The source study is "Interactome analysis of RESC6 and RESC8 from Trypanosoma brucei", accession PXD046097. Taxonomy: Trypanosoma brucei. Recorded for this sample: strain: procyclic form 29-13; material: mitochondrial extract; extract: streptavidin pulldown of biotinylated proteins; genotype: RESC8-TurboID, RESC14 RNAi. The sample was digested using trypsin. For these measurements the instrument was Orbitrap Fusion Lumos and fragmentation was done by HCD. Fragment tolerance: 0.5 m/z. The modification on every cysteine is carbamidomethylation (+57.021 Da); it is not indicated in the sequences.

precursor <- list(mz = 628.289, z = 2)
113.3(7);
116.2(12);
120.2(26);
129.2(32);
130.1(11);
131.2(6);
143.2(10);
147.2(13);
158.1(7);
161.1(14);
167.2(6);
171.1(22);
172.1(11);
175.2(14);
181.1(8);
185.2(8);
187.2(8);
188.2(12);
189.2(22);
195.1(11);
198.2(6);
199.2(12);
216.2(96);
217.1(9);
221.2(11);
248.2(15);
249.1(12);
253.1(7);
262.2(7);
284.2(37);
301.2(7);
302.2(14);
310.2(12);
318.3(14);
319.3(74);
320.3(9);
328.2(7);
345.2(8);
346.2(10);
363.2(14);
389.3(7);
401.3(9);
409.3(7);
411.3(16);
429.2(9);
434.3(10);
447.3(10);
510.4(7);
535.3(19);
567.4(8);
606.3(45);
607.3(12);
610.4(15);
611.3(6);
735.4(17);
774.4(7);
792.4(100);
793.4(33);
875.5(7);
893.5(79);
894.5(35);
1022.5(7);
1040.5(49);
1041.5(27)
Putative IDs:
  TNFTGEATDGSR | fairly confident
Modifications: none
Matched intensity: 65%
Backbone bonds with an ion: 10 of 11
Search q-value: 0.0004
Species: Trypanosoma brucei
Observed mass: 1254.563 Da
Stretches of unproven order: T1-N2
Peak identities:
- y8+, 792.4
- b2+, 216.2
- y9+, 893.5
- y3+, 319.3
- y10+, 1040.5
- y6+, 606.3
- y9+ iso1, 894.5
- y8+ iso1, 793.4
- y10+ iso1, 1041.5
- F immonium, 120.2
- y5+, 535.3
- y7+, 735.4
- y3-NH3+, 302.2
- b3+, 363.2
- y1+, 175.2
- b2-NH3+, 199.2
- a2+, 188.2
- y6+ iso1, 607.3
- b3-NH3+, 346.2
- b4-NH3+, 447.3
- y4+, 434.3
- b3-H2O+, 345.2
- y1-NH3+, 158.1
- y8-H2O+, 774.4
- y10-H2O+, 1022.5
- y9-H2O+, 875.5
- y3-H2O+, 301.2
- y2+, 262.2
- b2-H2O+, 198.2